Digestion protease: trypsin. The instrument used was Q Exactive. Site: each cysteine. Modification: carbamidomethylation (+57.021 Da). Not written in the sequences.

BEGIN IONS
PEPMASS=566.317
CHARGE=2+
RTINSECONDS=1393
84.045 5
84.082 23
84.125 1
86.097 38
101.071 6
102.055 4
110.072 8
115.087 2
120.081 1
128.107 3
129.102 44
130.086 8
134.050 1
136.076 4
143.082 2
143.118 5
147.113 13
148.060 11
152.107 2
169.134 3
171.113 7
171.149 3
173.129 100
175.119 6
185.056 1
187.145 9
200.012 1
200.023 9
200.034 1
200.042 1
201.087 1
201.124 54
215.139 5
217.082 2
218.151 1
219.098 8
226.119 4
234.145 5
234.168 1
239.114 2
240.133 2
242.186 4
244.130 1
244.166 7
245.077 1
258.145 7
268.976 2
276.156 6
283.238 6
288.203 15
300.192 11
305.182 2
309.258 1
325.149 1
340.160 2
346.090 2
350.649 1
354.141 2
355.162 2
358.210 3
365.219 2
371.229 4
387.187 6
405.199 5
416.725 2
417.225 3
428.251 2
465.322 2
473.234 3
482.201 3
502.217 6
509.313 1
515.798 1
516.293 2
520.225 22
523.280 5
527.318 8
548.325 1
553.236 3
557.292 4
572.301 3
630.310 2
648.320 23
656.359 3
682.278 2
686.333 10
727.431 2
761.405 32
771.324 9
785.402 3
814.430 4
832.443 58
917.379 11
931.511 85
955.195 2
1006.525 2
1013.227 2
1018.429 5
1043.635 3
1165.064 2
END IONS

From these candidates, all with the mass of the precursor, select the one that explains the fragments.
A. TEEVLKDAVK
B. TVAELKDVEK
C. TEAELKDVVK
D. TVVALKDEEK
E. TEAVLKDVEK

Option D. Matching b and y ions: 3 for A, 5 for B, 2 for C, 14 for D and 3 for E.

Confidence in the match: 0.99
Interpreted peaks: 173.13 (a2), 931.51 (y8), 832.44 (y7), 201.12 (b2), 129.10 (y1-H2O), 86.10 (L/I immonium), 761.41 (y6), 84.08 (K-NH3 immonium), 648.32 (y5), 520.23 (y4), 147.11 (y1), 300.19 (b3), 130.09 (y1-NH3), 171.11 (int VA), 258.15 (y2-H2O), 276.16 (y2), 387.19 (y3-H2O), 502.22 (y4-H2O), 405.20 (y3), 143.12 (int VA-CO), 84.05 (E-H2O immonium), 242.19 (int LK), 102.06 (E immonium), 814.43 (y7-H2O), 371.23 (b4), 630.31 (y5-H2O), 428.25 (int ALKD), 727.43 (b7), 416.73 (y7(2+)), 217.08 (int DE-CO), 515.80 (y9(2+)), 244.13 (int KD), 245.08 (int DE)